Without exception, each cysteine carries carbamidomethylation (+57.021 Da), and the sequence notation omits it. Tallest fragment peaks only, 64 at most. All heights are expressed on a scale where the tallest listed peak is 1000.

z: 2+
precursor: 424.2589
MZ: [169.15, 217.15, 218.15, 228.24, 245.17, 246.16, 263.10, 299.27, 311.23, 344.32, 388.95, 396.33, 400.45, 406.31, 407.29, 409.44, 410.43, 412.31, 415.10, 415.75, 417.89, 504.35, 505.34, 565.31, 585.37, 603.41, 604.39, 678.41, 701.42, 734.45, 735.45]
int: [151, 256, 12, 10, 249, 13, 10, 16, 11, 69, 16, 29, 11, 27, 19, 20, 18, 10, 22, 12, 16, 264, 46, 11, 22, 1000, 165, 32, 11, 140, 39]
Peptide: IMVPLFK (prob. 99%)
Modified residues: none; Monoisotopic mass: 846.5037 Da; Intensity explained: 83%; Bond coverage: 4 of 6; Order not shown by the fragments: P4-F6
Ion assignments:
y4: 504.35
y5: 603.41
y6: 734.45
b2: 245.17
b3: 344.32
b6: 701.42
y5-18: 585.37
a2: 217.15
y4 iso1: 505.34
y5 iso1: 604.39
y6 iso1: 735.45

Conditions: The material is from Magallana gigas. Sample details: material: gill mitochondria; extract: phosphoprotein-enriched mitochondrial proteins. Digestion was done with trypsin. Fragment masses are of low resolution, good to about 0.5 m/z.